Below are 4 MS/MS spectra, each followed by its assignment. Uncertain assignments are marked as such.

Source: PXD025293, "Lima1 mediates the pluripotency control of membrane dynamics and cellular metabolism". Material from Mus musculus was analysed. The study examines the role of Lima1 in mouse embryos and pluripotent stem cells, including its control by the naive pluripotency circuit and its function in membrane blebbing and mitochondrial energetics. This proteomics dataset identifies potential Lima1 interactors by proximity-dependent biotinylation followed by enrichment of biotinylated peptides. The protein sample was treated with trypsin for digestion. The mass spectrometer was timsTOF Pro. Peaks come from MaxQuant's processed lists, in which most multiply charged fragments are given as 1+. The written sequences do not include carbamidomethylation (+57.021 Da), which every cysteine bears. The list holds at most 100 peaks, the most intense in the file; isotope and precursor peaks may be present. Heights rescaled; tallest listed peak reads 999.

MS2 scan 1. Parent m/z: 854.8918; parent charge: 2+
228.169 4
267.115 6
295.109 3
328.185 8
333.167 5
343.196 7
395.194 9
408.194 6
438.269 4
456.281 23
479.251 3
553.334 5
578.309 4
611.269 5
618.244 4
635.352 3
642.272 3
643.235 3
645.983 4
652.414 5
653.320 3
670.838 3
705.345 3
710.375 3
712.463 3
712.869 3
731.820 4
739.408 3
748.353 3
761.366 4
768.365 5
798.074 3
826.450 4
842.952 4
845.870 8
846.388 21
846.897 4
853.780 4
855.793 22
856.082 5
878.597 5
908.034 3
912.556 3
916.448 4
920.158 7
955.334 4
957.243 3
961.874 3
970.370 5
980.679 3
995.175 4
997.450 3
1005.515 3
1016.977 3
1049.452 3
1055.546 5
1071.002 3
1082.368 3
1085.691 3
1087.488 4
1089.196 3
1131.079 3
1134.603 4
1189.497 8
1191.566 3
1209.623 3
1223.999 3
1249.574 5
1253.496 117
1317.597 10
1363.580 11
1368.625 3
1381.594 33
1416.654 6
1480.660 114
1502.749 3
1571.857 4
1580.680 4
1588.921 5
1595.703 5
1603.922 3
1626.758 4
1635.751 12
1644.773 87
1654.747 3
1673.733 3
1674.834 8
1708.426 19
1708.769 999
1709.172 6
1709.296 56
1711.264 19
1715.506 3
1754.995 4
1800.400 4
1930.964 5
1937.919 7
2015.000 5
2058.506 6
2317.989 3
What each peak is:
- 1708.769: precursor+
- 1253.496: y10+
- 1480.660: y12+
- 1381.594: y11+
- 456.281: b4+
- 846.388: precursor-NH3++
- 1363.580: y11-H2O+
- 1317.597: y11-CH4SO+
- 395.194: y3+
- 1189.497: y10-CH4SO+
- 845.870: precursor-H2O++
- 328.185: b3+
- 343.196: internal DVK
- 611.269: y5+
- 970.370: y8+
- 553.334: b5+
- 1595.703: y13+
- 731.820: y12-H2O++
- 438.269: b4-H2O+
- 846.897: precursor-NH3++ M+1
- 618.244: y10-H2O++
- 643.235: internal PWDDE
- 739.408: b6+
Sequence: LDVKPWDDETDM(+15.99)TK
ID confidence: low
Next best: nothing close

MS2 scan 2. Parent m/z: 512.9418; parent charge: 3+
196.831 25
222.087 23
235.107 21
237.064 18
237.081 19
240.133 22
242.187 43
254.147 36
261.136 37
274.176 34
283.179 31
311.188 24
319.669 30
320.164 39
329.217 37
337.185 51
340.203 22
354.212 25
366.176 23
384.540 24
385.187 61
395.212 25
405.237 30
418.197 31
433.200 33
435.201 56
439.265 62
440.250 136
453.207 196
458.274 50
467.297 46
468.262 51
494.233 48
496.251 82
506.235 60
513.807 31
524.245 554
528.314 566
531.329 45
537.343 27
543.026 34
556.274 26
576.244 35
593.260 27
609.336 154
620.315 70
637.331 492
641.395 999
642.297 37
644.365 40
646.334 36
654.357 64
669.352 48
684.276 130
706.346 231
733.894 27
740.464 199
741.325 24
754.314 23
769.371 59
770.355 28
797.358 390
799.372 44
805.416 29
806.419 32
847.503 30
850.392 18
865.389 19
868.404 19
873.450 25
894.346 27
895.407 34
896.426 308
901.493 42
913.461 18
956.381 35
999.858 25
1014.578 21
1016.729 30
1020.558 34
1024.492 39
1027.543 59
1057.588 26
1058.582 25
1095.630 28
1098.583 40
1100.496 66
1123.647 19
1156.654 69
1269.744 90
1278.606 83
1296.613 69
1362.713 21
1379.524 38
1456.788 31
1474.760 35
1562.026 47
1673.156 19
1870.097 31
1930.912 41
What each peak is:
- 641.395: y6+
- 528.314: y5+
- 524.245: b5+
- 637.331: b6+
- 797.358: b7+
- 896.426: b8+
- 740.464: y7+
- 453.207: b4+
- 609.336: a6+
- 440.250: y4-NH3+
- 496.251: b9-H2O++
- 439.265: y4-H2O+
- 506.235: b5-H2O+
- 435.201: b4-H2O+
- 329.217: y3+
- 366.176: internal LHD
Sequence: SLHDALCVLAQT(-18.01)VK
ID confidence: high
Next best: nothing close
Mods: dehydration on T12 | Calculated monoisotopic mass: 1535.8130 Da | Matched intensity: 57% | Backbone bonds with an ion: 7 of 13 | Protein match: T-complex protein 1 subunit beta (Cct2, P80314) | Organism: Mus musculus | Order not fixed by the main ion series: S1-D4, A10-Q11, T12-K14

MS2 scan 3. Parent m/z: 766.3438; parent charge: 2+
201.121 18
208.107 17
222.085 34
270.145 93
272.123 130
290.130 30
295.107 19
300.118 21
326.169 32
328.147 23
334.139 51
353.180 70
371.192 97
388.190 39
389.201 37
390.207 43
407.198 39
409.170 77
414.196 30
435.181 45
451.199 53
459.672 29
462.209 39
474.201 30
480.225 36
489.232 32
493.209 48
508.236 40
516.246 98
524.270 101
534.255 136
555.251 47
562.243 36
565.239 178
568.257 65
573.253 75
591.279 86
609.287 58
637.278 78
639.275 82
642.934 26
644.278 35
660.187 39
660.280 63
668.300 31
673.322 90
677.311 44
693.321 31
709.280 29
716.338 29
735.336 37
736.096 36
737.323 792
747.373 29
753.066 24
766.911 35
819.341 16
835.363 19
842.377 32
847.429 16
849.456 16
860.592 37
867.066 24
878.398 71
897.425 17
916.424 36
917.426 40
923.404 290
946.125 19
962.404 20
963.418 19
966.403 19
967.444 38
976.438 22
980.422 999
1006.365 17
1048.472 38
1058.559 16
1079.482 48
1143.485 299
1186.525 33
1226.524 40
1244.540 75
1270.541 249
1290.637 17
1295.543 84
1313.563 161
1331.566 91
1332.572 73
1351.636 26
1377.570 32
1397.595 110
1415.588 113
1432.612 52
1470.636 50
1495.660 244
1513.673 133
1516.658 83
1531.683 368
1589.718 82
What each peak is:
- 980.422: y8+
- 737.323: y6+
- 1531.683: precursor+
- 1143.485: y9+
- 923.404: y7+
- 565.239: y4+
- 1313.563: y11-H2O+
- 534.255: b5-H2O+
- 1415.588: y12-NH3+
- 371.192: b4-H2O+
- 270.145: b3-H2O+
- 1331.566: y11+
- 673.322: y6-CH4SO+
- 591.279: b6-H2O+
- 409.170: internal STYG
- 1244.540: y10+
- 1332.572: y11+ M+1
- 878.398: b8-H2O+
- 609.287: b6+
- 451.199: y3+
- 1432.612: y12+
- 1079.482: y9-CH4SO+
- 1226.524: y10-H2O+
- 917.426: y8-CH4SO+ M+1
- 462.209: y7++
- 967.444: b9+
- 389.201: b4+
- 916.424: y8-CH4SO+
- 962.404: y8-H2O+
- 201.121: b2+
Sequence: VTSTYGWTANM(+15.99)ER
ID confidence: very high
Next best: nothing close
Mods: oxidation on M11 | Calculated monoisotopic mass: 1530.6773 Da | Matched intensity: 57% | Backbone bonds with an ion: 9 of 12 | Order not fixed by the main ion series: T8-A9, M11-R13

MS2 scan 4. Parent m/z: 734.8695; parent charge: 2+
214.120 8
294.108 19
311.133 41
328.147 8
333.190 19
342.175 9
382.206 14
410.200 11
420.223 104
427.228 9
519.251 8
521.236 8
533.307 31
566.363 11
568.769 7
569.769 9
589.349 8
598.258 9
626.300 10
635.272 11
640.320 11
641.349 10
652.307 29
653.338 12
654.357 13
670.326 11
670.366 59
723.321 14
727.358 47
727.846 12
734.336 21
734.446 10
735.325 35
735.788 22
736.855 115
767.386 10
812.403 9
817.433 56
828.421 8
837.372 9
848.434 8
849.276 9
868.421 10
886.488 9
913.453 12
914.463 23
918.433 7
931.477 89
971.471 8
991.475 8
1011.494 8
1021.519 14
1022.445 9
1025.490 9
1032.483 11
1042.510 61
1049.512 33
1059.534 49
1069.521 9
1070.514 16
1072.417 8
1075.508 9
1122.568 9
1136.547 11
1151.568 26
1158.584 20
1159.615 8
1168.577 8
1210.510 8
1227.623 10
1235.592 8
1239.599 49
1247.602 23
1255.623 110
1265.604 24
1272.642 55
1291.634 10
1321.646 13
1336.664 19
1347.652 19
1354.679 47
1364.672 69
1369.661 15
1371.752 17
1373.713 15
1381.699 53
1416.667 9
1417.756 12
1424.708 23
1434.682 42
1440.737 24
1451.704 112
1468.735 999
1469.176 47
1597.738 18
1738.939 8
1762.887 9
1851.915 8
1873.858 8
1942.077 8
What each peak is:
- 1468.735: precursor+
- 1255.623: y10-NH3+
- 420.223: y3+
- 931.477: y7+
- 1042.510: y8-NH3+
- 670.366: y5+
- 817.433: y6+
- 1272.642: y10+
- 1059.534: y8+
- 1354.679: y11-NH3+
- 311.133: b3+
- 1049.512: b9+
- 533.307: y4+
- 652.307: b6+
- 294.108: b3-NH3+
- 333.190: y2+
- 382.206: a4+
- 1021.519: a9+
- 653.338: y5-NH3+
- 1136.547: b10+
- 635.272: b6-NH3+
- 1032.483: b9-NH3+
- 410.200: b4+
- 342.175: internal NVQ
- 521.236: b5-NH3+
- 568.769: b10++
Sequence: N(-17.03)VNVQNFHISWK
ID confidence: low
Next best: NVN(-17.03)VQNFHISWK [very low]